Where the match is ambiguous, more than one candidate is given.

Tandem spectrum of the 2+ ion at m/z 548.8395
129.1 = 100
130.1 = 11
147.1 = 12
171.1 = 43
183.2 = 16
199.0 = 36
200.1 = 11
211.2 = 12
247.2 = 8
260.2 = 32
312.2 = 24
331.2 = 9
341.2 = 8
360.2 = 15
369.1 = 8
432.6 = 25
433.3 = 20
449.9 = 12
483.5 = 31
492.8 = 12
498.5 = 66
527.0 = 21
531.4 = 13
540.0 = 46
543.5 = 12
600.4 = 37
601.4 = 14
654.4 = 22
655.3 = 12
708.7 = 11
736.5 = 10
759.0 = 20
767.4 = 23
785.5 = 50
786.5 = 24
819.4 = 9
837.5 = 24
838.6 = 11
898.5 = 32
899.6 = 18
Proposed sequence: TPIGKPATAKL
Match probability: 99%
Competing matches: n/a
Monoisotopic mass: 1095.6652 Da
Precursor mass error: -0.7 ppm
Explained intensity: 60%
Backbone bonds with an ion: 8 of 10
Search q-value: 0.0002
Protein: Dihydroxyacetone phosphate acyltransferase (GNPAT, O15228)
Organism: Homo sapiens
Peaks accounted for:
a2: 171.1
b2: 199.0
y2: 260.2
b3: 312.2
y3: 331.2
a4: 341.2
b4: 369.1
y9++: 449.9
b10++: 483.5
y10++: 498.5
parent-H2O++: 540.0
y6: 600.4
y6 13C: 601.4
y8-H2O: 767.4
y8: 785.5
y8 13C: 786.5
b9-H2O: 819.4
b9: 837.5
b9 13C: 838.6
y9: 898.5
y9 13C: 899.6

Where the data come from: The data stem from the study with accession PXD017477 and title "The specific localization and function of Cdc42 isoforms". Source species: Homo sapiens. Sample details: strain: HEK; material: cell lysate; extract: GFP-Trap immunoprecipitation, on-bead trypsin/LysC digest; time: 2 days after transfection. Digestion: trypsin. Instrument: Orbitrap Fusion; fragmentation: HCD. Low-resolution MS/MS; allow 0.5 m/z on fragment masses.